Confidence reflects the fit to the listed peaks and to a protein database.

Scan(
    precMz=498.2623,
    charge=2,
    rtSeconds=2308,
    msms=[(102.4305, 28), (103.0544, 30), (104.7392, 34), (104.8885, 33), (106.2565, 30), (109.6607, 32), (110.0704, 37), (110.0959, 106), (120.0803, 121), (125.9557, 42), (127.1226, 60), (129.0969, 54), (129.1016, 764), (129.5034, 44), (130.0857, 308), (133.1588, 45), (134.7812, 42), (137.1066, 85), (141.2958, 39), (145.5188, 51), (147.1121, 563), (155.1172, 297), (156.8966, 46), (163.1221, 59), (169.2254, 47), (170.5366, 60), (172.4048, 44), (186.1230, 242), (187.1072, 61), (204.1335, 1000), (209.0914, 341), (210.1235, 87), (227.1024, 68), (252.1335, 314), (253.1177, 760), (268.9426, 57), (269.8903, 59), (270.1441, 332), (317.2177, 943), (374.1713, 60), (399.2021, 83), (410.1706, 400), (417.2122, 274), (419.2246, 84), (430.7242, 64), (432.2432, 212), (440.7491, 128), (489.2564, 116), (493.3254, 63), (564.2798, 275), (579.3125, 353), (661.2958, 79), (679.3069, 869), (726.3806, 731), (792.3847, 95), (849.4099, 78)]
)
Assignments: 147.1121: y1, 204.1335: y2, 317.2177: y3, 432.2432: y4, 579.3125: y5, 726.3806: y6, 270.1441: b2, 417.2122: b3, 564.2798: b4, 679.3069: b5, 792.3847: b6, 849.4099: b7, 129.1016: y1-18, 130.0857: y1-17, 186.1230: y2-18, 187.1072: y2-17, 419.2246: y7-17^2, 252.1335: b2-18, 253.1177: b2-17, 399.2021: b3-18, 661.2958: b5-18, 489.2564: parent-18^2, 410.1706: int. FFD, 120.0803: immonium F
Peptide call: [Delta:H(2)C(2)]-DKFFDIGK
Probability correct: 0.90
PTMs: an acetaldehyde adduct on the N-terminus
Monoisotopic mass: 994.5124 Da
Matched intensity: 80%
Source protein: Outer membrane efflux protein (Fjoh_2733, A5FGB1)
Residues: 76-83

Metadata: Sample species: Flavobacterium johnsoniae UW101. Proteolysis: trypsin. MS used: Orbitrap Fusion Lumos.